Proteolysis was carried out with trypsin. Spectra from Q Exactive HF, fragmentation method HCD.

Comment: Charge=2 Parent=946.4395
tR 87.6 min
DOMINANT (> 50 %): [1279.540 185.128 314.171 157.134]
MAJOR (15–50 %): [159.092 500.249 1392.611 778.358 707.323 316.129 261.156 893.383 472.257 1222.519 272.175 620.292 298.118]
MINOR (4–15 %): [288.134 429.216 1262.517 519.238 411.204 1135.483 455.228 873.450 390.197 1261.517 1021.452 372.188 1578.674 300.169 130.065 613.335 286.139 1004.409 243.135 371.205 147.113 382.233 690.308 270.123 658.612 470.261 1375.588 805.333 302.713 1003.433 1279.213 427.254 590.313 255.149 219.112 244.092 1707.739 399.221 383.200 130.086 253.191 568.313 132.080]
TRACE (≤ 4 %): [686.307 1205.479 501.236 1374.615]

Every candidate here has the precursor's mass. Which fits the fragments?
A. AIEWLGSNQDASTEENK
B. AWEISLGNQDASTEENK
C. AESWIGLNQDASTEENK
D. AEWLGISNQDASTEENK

Best fit: A
Compare the matched b and y ions: 18 for A, 12 for B, 10 for C and 13 for D.

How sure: near certain, 99%
Marked peaks: 130.086 (y1-NH3), 147.113 (y1), 157.134 (a2), 159.092 (immonium W), 185.128 (b2), 243.135 (internal IE), 244.092 (internal QD), 261.156 (y2), 272.175 (internal WL-CO), 288.134 (internal EW-CO), 298.118 (internal EW-H2O), 300.169 (internal WL), 314.171 (b3), 316.129 (internal EW), 372.188 (y3-H2O), 390.197 (y3), 411.204 (internal IEW-H2O), 429.216 (internal IEW), 472.257 (a4), 500.249 (b4), 501.236 (y4-H2O), 519.238 (y4), 613.335 (b5), 620.292 (y5), 707.323 (y6), 778.358 (y7), 893.383 (y8), 1003.433 (y9-H2O), 1004.409 (y9-NH3), 1021.452 (y9), 1135.483 (y10), 1205.479 (y11-NH3), 1222.519 (y11), 1261.517 (y12-H2O), 1262.517 (y12-NH3), 1279.540 (y12), 1374.615 (y13-H2O), 1375.588 (y13-NH3), 1392.611 (y13), 1707.739 (y15)